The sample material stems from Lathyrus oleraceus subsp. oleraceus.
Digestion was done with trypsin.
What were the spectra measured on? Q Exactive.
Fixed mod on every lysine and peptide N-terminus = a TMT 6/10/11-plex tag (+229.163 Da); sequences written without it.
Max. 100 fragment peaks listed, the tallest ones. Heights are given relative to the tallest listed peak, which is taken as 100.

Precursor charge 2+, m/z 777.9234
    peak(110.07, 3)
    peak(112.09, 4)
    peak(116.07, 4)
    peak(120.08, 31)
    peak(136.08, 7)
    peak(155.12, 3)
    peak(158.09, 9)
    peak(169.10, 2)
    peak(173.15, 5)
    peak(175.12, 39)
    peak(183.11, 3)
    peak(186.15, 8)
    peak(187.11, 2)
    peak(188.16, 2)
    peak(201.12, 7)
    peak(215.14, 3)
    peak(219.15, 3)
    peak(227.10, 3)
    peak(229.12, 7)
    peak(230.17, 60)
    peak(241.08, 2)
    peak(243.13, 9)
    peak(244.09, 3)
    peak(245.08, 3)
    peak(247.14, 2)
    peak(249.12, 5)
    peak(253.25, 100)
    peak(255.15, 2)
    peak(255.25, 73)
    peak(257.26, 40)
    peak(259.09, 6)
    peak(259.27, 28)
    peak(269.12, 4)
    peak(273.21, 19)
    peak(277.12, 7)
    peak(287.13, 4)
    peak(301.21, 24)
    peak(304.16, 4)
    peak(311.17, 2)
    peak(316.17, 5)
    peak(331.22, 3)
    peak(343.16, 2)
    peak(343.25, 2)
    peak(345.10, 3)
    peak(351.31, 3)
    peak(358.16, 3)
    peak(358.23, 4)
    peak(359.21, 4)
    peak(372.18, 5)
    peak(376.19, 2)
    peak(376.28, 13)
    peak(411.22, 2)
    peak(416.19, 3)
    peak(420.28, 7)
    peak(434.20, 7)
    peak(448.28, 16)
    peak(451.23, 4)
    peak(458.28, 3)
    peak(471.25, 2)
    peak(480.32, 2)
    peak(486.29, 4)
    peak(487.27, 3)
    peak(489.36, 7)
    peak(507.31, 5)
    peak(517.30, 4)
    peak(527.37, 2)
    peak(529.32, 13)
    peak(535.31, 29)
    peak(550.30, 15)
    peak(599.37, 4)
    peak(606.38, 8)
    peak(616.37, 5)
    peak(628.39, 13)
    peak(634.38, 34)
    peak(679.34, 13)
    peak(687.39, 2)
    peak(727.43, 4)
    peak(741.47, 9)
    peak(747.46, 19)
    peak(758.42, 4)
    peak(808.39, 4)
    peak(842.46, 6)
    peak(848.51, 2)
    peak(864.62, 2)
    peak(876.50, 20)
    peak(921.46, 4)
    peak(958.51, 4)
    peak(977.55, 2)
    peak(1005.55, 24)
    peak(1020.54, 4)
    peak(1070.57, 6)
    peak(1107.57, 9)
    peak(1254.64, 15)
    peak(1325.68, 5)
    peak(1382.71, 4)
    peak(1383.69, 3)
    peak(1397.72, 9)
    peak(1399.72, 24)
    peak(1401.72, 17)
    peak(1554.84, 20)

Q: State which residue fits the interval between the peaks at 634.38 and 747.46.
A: Between the peaks lies a gap of 113.08, matching leucine or isoleucine (L/I), for which the residue mass is 113.08.

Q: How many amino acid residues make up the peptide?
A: 11 residues.

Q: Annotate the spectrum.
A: 112.09 -> immonium R-NH3, 120.08 -> immonium F, 158.09 -> y1-NH3, 175.12 -> y1, 230.17 -> cleaved tag, 273.21 -> a1, 287.13 -> y2-NH3, 301.21 -> b1, 304.16 -> y2, 358.16 -> int EEV, 372.18 -> int IEE, 376.19 -> int EVF, 420.28 -> a2, 434.20 -> y3-NH3, 448.28 -> b2, 451.23 -> y3, 471.25 -> int VIEE, 507.31 -> a3, 517.30 -> b3-H2O, 535.31 -> b3, 550.30 -> y4, 606.38 -> a4, 616.37 -> b4-H2O, 634.38 -> b4, 679.34 -> y5, 747.46 -> b5, 808.39 -> y6, 848.51 -> a6, 876.50 -> b6, 921.46 -> y7, 977.55 -> a7, 1005.55 -> b7, 1020.54 -> y8, 1107.57 -> y9, 1254.64 -> y10, 1554.84 -> prec

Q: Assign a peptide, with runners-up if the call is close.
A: AFSVIEEVFER
Estimated confidence: 0.99
Other candidates: nothing close

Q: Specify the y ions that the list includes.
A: y1, y2, y3, y4, y5, y6, y7, y8, y9 and y10.

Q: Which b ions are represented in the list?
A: b1, b2, b3, b4, b5, b6 and b7.

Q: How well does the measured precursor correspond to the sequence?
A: The calculated m/z equals 777.9219; accordingly, the error equals +1.9 ppm.

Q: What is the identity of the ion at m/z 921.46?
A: m/z 921.46 is identified as y7, representing the last 7 residues (IEEVFER), charge 1+.